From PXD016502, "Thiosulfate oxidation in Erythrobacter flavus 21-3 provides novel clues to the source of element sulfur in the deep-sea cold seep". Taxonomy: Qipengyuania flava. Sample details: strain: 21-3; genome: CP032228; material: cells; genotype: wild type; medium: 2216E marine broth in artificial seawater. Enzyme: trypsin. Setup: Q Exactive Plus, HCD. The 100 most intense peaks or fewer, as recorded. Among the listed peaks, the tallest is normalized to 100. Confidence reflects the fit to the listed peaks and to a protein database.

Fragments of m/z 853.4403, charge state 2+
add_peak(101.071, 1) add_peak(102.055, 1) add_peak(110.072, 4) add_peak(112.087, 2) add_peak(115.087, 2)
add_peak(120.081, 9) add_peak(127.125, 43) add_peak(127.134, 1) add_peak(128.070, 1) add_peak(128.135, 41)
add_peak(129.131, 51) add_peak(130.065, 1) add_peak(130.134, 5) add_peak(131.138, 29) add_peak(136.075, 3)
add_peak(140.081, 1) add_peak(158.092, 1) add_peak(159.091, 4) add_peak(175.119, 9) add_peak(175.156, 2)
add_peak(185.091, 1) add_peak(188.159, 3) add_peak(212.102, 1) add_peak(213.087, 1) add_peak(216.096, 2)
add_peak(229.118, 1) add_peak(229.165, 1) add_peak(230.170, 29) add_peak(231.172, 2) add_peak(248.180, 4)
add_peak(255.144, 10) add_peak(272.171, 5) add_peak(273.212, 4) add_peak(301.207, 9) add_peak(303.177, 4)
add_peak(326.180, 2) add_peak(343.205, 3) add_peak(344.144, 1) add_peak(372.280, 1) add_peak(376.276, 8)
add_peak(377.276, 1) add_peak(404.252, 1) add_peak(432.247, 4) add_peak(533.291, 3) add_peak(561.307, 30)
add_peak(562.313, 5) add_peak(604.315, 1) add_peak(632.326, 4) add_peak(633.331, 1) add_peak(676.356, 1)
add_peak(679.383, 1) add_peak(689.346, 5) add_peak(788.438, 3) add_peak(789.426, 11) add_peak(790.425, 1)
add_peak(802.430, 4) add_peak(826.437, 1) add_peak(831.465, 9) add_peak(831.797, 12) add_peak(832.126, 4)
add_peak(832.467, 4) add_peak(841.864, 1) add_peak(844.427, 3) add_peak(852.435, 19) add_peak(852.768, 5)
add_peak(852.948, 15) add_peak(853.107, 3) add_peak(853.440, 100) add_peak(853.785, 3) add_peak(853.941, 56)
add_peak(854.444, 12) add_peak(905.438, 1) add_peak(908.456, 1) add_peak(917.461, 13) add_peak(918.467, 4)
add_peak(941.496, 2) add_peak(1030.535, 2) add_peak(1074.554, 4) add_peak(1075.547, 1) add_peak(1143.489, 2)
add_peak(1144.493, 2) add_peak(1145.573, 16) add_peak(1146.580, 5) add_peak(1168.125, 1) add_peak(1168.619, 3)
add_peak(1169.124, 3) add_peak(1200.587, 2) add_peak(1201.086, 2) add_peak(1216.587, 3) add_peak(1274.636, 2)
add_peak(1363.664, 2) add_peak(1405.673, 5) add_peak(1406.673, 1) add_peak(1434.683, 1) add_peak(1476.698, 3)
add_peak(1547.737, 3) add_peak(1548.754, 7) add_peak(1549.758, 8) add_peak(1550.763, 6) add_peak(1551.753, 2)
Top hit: [+229.1629]-AMEAGLDIDAFAPR (confidence 99%)
Modified residues: a TMT 6/10/11-plex tag on the N-terminus
Formula: C72[13C]4H121N18[15N]O23S
Monoisotopic mass: 1704.8708 Da
Precursor error: -2.8 ppm
Backbone bonds with an ion: 12 of 13
Precursor neutral mass: 1704.866 Da
Order taken from the database: E3-A4
Interpreted peaks: 102.055 immonium E, 112.087 immonium R-NH3, 120.081 immonium F, 127.125 reporter ion, 127.134 reporter ion, 128.135 reporter ion, 129.131 reporter ion, 130.134 reporter ion, 131.138 reporter ion, 158.092 y1-NH3, 175.119 y1, 229.118 internal LD, 230.170 intact tag, 231.172 intact tag M+1, 255.144 y2-NH3, 272.171 y2, 273.212 a1, 301.207 b1, 326.180 y3-NH3, 343.205 y3, 344.144 internal DID, 404.252 a2, 432.247 b2, 533.291 a3, 561.307 y5, 562.313 y5 M+1, 632.326 b4, 633.331 b4 M+1, 689.346 b5, 789.426 y7, 790.425 y7 M+1, 802.430 b6, 844.427 p-H2O++, 853.440 p++, 853.941 p++ M+1, 854.444 p++ M+2, 917.461 b7, 918.467 b7 M+1, 1030.535 b8, 1074.554 y10, 1145.573 b9, 1146.580 b9 M+1, 1216.587 b10, 1274.636 y12, 1363.664 b11, 1405.673 y13, 1406.673 y13 M+1